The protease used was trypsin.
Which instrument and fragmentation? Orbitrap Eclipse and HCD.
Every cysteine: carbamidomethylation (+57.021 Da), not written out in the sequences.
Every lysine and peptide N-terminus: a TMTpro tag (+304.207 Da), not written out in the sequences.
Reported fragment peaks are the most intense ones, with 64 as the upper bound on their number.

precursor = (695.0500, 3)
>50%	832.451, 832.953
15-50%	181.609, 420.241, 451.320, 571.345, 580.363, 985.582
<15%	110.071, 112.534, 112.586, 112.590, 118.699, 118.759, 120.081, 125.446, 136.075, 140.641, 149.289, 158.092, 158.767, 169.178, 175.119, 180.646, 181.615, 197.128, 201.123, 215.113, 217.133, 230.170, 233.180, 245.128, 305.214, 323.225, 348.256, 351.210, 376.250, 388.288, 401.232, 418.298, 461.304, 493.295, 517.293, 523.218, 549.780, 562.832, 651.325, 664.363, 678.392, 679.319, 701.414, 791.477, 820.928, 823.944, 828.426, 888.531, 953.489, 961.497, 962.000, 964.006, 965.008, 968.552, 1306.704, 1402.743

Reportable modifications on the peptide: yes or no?
The answer is no.

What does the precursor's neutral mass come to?
Take the m/z, subtract 1.00728, multiply what remains by 3, and you get 2082.128 Da.

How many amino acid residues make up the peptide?
Its length is 15 residues.

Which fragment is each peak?
175.12 y(1)
678.39 y(6)
791.48 y(7)
888.53 y(8)
985.58 y(9)
493.30 y(9)(2+)
571.35 y(10)(2+)
832.45 y(14)(2+)
420.24 b(1)
517.29 b(2)
664.36 b(3)
549.78 b(6)(2+)
158.09 y(1)-NH3
215.11 y(2)-NH3
968.55 y(9)-NH3
562.83 y(10)-NH3(2+)
1402.74 y(12)-NH3
823.94 y(14)-NH3(2+)
201.12 internal-SL
217.13 internal-PF-CO
245.13 internal-PF
523.22 internal-PFYD
679.32 internal-PFYDR
120.08 Imm-F
136.08 Imm-Y
305.21 intact tag
832.95 y(14)(2+) iso1

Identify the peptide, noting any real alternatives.
- DPFYDRPPLFSLVGR: confident, 99%